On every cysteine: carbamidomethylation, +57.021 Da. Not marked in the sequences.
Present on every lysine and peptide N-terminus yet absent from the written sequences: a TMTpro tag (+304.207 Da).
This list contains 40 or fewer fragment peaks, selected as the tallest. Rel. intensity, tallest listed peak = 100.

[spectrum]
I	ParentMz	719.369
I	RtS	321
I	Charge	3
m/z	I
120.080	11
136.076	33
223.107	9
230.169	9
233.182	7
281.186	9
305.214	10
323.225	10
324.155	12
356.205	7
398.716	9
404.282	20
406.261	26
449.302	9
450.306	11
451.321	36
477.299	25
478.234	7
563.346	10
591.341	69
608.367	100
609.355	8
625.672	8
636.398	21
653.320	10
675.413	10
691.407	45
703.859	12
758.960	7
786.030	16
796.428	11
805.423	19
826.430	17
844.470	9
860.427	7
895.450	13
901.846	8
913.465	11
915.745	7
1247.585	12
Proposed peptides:
- VSGYDSYGNICGQK [very strong, 99%]
Mods: only the fixed ones
Formula: C81[13C]14H148N20[15N]4O30S
Monoisotopic mass: 2155.0865 Da
Cleavages seen: 7 of 13
Taxon: Homo sapiens
Observed mass: 2155.085 Da
Specificity: one end was not made by the enzyme
Order not fixed by the main ion series: S2-D5, Y7-N9, G12-Q13
Fragment ions:
136.076 → Y immonium
305.214 → cleaved tag
398.716 → y4^2+
404.282 → b1
451.321 → y1
636.398 → y3
796.428 → y4
826.430 → b5
895.450 → b6-18
913.465 → b6
1247.585 → b9

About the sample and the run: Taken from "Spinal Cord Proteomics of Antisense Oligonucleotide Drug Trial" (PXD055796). Derived from Homo sapiens. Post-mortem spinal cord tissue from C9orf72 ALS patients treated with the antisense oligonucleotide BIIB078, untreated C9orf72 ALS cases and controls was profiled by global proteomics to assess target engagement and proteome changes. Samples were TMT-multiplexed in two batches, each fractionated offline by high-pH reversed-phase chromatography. Experimental condition: run type: fraction series; material: spinal cord tissue; extract: high-pH reversed-phase peptide fraction; fraction: 87. Proteins were digested with trypsin. Acquired on Orbitrap Astral with HCD.